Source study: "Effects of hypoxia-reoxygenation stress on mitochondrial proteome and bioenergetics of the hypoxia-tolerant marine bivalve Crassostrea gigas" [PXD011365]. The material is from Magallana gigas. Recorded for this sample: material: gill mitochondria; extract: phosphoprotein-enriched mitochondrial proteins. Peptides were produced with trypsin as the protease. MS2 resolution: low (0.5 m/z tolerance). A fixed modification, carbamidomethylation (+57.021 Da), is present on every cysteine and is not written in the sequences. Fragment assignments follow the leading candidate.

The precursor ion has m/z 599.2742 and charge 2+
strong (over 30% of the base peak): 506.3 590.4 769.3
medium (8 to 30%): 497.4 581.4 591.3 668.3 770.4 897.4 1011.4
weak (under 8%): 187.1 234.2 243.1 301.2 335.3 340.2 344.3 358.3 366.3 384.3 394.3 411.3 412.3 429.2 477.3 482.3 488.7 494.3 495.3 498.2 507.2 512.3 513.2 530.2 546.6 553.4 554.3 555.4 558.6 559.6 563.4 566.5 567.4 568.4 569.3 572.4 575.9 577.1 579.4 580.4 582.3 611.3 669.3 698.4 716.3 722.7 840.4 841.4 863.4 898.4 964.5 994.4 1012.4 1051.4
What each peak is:
- 187.1: b2
- 301.2: b3
- 335.3: y3
- 340.2: b4-H2O
- 411.3: b5-H2O
- 429.2: b5
- 482.3: y4
- 497.4: y10-H2O^2
- 506.3: y10^2
- 512.3: b6-H2O
- 530.2: b6
- 590.4: prec-H2O^2
- 611.3: y5
- 668.3: y6
- 669.3: y6 iso1
- 716.3: b8
- 769.3: y7
- 770.4: y7 iso1
- 840.4: y8
- 841.4: y8 iso1
- 897.4: y9
- 898.4: y9 iso1
- 994.4: y10-NH3
- 1011.4: y10
- 1012.4: y10 iso1
- 1051.4: b11
Sequence: SVNGATGEM[+15.9949]TSK (prob. 0.99)
Formula: C46H80N14O21S | Calculated mass: 1196.5343 Da | Matched intensity: 74% | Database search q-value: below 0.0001 | Precursor neutral mass: 1196.534 Da | Residues the ladder does not order: S1-V2, T10-S11